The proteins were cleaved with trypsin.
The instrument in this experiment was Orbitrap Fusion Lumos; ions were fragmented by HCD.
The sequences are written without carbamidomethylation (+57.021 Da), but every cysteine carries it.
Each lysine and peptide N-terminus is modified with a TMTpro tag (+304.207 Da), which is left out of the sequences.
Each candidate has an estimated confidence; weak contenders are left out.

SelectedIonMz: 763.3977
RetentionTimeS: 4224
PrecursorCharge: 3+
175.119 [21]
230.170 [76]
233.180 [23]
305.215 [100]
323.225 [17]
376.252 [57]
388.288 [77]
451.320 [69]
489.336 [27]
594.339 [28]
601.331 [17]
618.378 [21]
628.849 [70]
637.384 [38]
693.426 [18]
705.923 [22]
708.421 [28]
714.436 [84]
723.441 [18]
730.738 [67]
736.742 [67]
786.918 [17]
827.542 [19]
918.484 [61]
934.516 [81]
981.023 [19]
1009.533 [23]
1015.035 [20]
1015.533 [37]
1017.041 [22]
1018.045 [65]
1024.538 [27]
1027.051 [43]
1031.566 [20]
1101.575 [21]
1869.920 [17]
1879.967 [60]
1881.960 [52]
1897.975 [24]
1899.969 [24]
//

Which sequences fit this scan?
ALENGELRS[Phospho]PEAGEK (secure)

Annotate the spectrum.
451.32,y1
637.38,y3
708.42,y4
934.52,y6
376.25,b1
489.34,b2
618.38,b3
918.48,b6
1031.57,b7
594.34,b8^2
786.92,y12-H3PO4^2
628.85,b9-H3PO4^2
730.74,p-H3PO4^3
305.22,cleaved tag

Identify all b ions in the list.
b1, b2, b3, b6, b7 and b8.

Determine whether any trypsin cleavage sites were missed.
Yes, 1: after R8.

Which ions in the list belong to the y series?
y1, y3, y4 and y6.